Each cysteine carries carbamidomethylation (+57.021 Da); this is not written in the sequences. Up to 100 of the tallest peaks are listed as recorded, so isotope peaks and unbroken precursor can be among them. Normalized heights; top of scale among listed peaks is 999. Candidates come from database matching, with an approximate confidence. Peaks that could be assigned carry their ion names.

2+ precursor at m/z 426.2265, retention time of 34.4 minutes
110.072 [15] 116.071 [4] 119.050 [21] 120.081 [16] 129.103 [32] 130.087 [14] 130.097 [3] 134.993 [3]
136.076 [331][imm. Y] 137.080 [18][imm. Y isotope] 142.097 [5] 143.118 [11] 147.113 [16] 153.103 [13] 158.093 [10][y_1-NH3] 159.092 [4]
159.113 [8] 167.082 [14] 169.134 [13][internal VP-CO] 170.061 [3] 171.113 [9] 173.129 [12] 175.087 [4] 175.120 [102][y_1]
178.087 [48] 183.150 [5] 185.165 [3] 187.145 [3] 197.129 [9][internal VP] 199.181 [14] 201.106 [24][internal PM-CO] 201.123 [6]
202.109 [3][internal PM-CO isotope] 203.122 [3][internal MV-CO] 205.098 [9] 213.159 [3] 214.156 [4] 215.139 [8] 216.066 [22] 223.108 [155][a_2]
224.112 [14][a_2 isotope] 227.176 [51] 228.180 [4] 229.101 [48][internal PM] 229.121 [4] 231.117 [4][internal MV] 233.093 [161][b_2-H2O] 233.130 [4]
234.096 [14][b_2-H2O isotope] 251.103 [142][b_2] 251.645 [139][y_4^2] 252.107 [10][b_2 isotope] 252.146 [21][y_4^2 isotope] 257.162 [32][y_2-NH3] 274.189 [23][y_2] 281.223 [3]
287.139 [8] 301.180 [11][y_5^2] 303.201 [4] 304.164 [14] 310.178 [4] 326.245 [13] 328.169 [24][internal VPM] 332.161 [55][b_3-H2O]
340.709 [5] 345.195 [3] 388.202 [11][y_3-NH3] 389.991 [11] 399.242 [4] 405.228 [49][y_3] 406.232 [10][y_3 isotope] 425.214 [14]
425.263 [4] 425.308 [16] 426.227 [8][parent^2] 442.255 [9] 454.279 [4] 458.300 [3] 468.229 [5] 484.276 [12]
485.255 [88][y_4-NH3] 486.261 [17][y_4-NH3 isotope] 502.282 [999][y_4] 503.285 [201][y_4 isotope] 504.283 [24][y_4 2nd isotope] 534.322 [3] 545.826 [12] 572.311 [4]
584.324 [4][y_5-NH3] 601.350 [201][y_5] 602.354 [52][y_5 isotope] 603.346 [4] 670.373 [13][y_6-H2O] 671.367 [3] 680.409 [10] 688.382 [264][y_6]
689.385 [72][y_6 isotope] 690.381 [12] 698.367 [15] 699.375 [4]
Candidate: YSVPMVR
Reliability: secure, 99%
Modifications: none
Calculated monoisotopic mass: 850.4371 Da
Precursor error: +1.6 ppm
Backbone bonds with an ion: 6 of 6
Taxon: Homo sapiens
Order not shown by the fragments: none

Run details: Derived from Homo sapiens. Cleaved with trypsin. Dissociation method: HCD.